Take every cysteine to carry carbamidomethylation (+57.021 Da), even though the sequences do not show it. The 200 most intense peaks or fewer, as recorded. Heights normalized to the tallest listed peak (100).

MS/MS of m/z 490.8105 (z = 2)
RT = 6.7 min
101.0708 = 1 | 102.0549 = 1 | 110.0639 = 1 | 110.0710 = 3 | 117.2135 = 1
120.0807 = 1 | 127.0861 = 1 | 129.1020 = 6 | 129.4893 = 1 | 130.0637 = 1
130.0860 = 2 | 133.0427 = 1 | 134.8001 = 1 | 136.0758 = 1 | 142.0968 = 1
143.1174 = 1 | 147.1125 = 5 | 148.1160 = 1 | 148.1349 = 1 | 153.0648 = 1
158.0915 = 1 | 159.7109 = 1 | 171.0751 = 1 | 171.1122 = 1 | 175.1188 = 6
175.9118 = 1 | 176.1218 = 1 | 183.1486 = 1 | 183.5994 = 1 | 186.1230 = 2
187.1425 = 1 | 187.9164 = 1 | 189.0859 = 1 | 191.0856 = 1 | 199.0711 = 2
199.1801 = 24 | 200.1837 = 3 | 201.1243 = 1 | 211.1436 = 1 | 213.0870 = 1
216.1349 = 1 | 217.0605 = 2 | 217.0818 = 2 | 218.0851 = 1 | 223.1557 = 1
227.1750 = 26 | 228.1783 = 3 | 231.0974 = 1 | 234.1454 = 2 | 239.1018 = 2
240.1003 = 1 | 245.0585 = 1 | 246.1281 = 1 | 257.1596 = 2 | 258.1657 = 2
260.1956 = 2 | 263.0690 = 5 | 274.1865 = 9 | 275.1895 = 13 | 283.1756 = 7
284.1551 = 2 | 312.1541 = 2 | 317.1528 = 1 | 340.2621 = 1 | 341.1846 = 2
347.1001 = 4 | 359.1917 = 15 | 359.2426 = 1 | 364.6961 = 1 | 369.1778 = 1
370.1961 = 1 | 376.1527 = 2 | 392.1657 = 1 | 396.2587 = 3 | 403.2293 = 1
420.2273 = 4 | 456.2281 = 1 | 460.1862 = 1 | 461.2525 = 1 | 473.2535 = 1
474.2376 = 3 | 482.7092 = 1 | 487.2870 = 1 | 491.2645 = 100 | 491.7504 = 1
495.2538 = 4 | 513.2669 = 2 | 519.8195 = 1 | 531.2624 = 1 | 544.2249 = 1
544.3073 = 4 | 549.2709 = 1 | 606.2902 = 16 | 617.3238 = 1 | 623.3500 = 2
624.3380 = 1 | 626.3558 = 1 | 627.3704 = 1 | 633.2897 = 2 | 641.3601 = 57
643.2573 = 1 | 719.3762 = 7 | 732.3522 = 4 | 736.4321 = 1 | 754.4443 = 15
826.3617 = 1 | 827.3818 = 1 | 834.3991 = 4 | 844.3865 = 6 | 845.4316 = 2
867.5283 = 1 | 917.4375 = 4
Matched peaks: y1 +K at 147.1125, y3 +PD at 359.1917, y4 +K at 487.2870, y5 +G at 544.3073, y6 +P at 641.3601, y7 +L at 754.4443, y8 +L at 867.5283, b2 +LL at 227.1750, b3 +L at 340.2621, y1-H2O at 129.1020, y1-NH3 at 130.0860, y3-H2O at 341.1846, y6-H2O at 623.3500, y6-NH3 at 624.3380, y7-H2O at 736.4321, a2 at 199.1801, internal LP-CO at 183.1486, internal GK at 186.1230, internal LP at 211.1436, internal PD at 213.0870, internal PGK at 283.1756, internal LPGK at 396.2587, internal PGKPD at 495.2538, y1 iso1 at 148.1160, a2 iso1 at 200.1837, b2 iso1 at 228.1783
Proposed peptide: LLLPGKPDK
Confidence: very strong, 99%
Molecular formula: C46H81N11O12
Monoisotopic mass: 979.6066 Da
Precursor error: -0.2 ppm
Bond coverage: 7 of 8
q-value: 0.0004

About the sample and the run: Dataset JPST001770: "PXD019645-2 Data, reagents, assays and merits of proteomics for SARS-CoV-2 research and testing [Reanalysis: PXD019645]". Protease: trypsin. Measurements were performed with Orbitrap Fusion Lumos as the instrument.